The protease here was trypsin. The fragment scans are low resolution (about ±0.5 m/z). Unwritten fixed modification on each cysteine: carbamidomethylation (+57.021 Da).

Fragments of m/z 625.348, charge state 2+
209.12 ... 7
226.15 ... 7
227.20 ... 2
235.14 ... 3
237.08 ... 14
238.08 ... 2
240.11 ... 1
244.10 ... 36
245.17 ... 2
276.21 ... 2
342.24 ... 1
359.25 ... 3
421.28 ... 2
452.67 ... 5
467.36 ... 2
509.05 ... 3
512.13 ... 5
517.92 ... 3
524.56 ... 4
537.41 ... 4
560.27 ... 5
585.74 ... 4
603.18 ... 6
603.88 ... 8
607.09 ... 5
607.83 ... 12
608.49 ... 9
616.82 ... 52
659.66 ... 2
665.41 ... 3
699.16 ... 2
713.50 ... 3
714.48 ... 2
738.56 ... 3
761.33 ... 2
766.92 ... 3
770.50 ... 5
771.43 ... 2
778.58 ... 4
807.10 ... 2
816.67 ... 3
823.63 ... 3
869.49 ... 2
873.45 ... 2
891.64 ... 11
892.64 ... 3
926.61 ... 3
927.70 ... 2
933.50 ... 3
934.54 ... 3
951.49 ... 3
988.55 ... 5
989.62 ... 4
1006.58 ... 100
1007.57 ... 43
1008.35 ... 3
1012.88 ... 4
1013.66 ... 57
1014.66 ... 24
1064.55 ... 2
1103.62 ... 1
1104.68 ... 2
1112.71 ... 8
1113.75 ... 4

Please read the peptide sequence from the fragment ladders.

The 2+ precursor at m/z 625.348 corresponds to a neutral mass of 1248.681 Da.

y ions read from the C-terminal end; the starting point is water plus a proton (19.018):
y2 244.10: +225.08 = a gap consistent with K/Q + P
y3 359.25: +115.15 = D
y? 713.50: +354.25 = a stretch of undetermined residues
y? 926.61: +213.11 = a gap consistent with G + R, or N + V
y? 1013.66: +87.05 = S
y? 1112.71: +99.05 = V
Delta mass, final y ion to intact peptide (MH+): 136.98 = H

We read the b series from the N-terminus, starting from a proton (1.007):
b2 237.08: +236.07 = a gap consistent with H + V
b? 537.41: +300.33 = a gap consistent with H + Y, or N + W
b? 665.41: +128.00 = K/Q
b? 778.58: +113.17 = L/I
b? 891.64: +113.06 = L/I
b? 1006.58: +114.94 = D
b? 1103.62: +97.04 = P
Remainder from the last b ion to MH+ minus water: 128.06 = K/Q

From these steps alone: HVS<gap 213.11>(K/Q)LLDP(K/Q). I and L are not distinguished.

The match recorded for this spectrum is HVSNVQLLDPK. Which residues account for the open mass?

213.11 = NV (calculated 213.111)
The peptide's calculated mass is 1248.683 Da.

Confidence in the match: almost certain
Labelled peaks:
* 1006.58 = b9
* 1013.66 = y9
* 616.82 = precursor-H2O++
* 1007.57 = b9 13C
* 244.10 = y2
* 1014.66 = y9 13C
* 237.08 = b2
* 891.64 = b8
* 1112.71 = y10
* 226.15 = y2-H2O
* 209.12 = a2
* 988.55 = b9-H2O
* 1113.75 = y10 13C
* 537.41 = b5
* 778.58 = b7
* 892.64 = b8 13C
* 926.61 = y8
* 713.50 = y6
* 359.25 = y3
* 665.41 = b6
* 761.33 = b7-NH3
* 927.70 = y8 13C
* 714.48 = y6 13C
* 421.28 = b4-NH3
* 1103.62 = b10